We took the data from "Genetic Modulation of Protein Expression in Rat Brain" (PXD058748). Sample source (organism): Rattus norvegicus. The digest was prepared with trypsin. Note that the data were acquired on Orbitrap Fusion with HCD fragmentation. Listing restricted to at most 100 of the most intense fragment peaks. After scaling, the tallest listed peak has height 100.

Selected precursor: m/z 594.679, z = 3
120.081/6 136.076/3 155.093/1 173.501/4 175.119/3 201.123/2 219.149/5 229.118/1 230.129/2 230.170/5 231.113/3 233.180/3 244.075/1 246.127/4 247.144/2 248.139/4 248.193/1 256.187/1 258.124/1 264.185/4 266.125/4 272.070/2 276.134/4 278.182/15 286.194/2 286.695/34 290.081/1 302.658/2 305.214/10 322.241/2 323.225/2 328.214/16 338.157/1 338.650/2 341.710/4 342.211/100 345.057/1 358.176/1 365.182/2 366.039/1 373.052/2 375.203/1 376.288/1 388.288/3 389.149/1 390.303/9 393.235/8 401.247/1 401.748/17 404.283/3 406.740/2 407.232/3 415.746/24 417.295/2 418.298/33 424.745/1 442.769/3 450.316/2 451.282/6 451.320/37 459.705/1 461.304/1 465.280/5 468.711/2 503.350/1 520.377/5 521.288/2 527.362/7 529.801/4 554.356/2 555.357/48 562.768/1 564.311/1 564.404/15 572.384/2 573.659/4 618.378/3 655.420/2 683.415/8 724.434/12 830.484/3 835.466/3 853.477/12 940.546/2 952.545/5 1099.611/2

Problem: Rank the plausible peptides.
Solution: (+304.21)-IHQFVEC(+57.02)LK(+304.21)
Match confidence: confident, 99%
Runners-up: none

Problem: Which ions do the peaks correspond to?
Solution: 342.211 -> b3²⁺; 555.357 -> b2; 451.320 -> y1; 418.298 -> b1; 415.746 -> b4²⁺; 564.404 -> y2; 278.182 -> b2²⁺; 724.434 -> y3; 853.477 -> y4; 305.214 -> tag ion; 390.303 -> a1; 683.415 -> b3; 527.362 -> a2; 120.081 -> imm(F); 465.280 -> b5²⁺; 219.149 -> int FV-CO; 952.545 -> y5; 529.801 -> b6²⁺; 266.125 -> int HQ; 248.139 -> int QF-CO; 276.134 -> int QF; 830.484 -> b4; 835.466 -> y4-H2O; 407.232 -> b4-NH3²⁺; 201.123 -> int VE-CO; 521.288 -> b6-NH3²⁺; 1099.611 -> y6; 247.144 -> int FV; 272.070 -> int EC(+57.02)-H2O; 655.420 -> a3; 406.740 -> b4-H2O²⁺; 290.081 -> int EC(+57.02); 229.118 -> int VE; 375.203 -> int QFV; 389.149 -> int VEC(+57.02)